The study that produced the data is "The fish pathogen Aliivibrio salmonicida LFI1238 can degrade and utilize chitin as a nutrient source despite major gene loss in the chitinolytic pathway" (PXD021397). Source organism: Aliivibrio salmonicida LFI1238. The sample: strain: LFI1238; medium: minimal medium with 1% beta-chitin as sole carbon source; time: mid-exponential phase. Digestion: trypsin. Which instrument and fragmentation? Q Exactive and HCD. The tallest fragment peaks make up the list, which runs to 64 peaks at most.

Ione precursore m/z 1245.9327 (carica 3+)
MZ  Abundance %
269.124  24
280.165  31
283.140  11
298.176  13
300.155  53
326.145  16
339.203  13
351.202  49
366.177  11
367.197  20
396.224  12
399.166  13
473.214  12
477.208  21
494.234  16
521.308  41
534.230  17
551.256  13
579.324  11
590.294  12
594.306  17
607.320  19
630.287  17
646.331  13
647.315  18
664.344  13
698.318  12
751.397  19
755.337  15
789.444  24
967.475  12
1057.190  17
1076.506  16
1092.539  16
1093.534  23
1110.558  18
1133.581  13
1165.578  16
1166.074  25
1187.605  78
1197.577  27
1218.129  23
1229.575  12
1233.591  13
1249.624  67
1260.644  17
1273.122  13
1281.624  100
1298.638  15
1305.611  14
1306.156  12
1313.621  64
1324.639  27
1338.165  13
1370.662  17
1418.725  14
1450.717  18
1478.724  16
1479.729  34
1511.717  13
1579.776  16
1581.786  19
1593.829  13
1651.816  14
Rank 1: TVPTVSIDNYGEIFFEDSAATYQPWDSEQLKGK
Chance of being right: 60%
Alternative assignments: nothing close
Peaks accounted for:
1187.605	y(10)
280.165	b(3)-H2O
789.444	y(7)
594.306	y(10) 2+
1579.776	y(13)
1478.724	y(12)
1298.638	y(11)-NH3
298.176	b(3)